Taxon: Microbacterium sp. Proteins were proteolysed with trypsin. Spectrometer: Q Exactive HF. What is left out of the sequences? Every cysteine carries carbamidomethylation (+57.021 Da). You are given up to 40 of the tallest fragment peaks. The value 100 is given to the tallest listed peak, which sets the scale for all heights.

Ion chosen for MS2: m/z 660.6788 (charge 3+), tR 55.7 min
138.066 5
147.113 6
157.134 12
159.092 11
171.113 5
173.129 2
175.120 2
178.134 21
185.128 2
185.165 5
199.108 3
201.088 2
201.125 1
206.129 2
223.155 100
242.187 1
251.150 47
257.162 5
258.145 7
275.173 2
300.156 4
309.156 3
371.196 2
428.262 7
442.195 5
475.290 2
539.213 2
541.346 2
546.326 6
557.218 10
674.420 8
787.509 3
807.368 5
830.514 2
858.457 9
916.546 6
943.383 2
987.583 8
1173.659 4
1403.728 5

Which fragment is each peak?
y1 at 147.113 | y2 at 275.173 | y4 at 475.290 | y5 at 546.326 | y6 at 674.420 | y7 at 787.509 | y8 at 916.546 | y9 at 987.583 | y10 at 1173.659 | y12 at 1403.728 | b2 at 251.150 | b7 at 807.368 | y2-H2O at 257.162 | y2-NH3 at 258.145 | a2 at 223.155 | internal PT-CO at 171.113 | internal SI-CO at 173.129 | internal PT at 199.108 | internal AE at 201.088 | internal SI at 201.125 | internal LK at 242.187 | internal PTQD at 442.195 | internal PTQDD at 557.218 | Imm-W at 159.092

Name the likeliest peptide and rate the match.
HIPTQDDWAELKASIQK (99%)

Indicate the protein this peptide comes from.
Ribonucleoside-diphosphate reductase (nrdE, A0AAJ5VEI5, Microbacterium maritypicum), residues 559 to 575 (other genes whose proteins hold it: 1).

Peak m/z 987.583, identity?
What appears at m/z 987.583 is y9, namely the last 9 residues (AELKASIQK), charge 1+.

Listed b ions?
b2 and b7.